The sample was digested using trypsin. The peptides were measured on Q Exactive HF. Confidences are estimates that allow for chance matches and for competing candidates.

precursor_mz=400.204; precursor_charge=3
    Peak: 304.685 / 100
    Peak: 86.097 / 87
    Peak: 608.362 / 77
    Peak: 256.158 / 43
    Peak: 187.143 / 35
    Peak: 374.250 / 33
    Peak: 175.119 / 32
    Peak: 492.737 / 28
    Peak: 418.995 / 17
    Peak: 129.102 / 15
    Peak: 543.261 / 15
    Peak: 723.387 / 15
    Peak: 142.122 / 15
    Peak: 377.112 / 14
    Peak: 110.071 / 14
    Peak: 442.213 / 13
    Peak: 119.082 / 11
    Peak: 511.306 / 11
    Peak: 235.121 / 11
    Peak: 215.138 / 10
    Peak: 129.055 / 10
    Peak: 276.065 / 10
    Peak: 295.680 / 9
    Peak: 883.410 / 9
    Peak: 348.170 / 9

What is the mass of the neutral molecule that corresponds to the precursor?
1197.590 Da. Working: subtract the proton mass 1.00728 from the m/z, then multiply by 3.

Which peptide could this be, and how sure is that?
1) LTTC(+57.02)DPHAKR	0.99

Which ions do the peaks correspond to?
y1 (175.119), y3 (374.250), y4 (511.306), y4 2+ (256.158), y5 (608.362), y5 2+ (304.685), y6 (723.387), y7 2+ (442.213), y8 2+ (492.737), y9 2+ (543.261), b2 (215.138), a2 (187.143), internal-PH (235.121), internal-C(+57.02)D (276.065), internal-TC(+57.02)D (377.112), immonium L/I (86.097), immonium H (110.071)

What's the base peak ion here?
The annotation at m/z 304.685 is y5 2+, which stands for the last 5 residues (PHAKR), charge 2+.

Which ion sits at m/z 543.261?
mz=543.261; ion=y9 2+; description=the last 9 residues (TTCDPHAKR), charge 2+

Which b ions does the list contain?
b2.

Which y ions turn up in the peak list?
y1, y3, y4, y5, y6, y7, y8 and y9.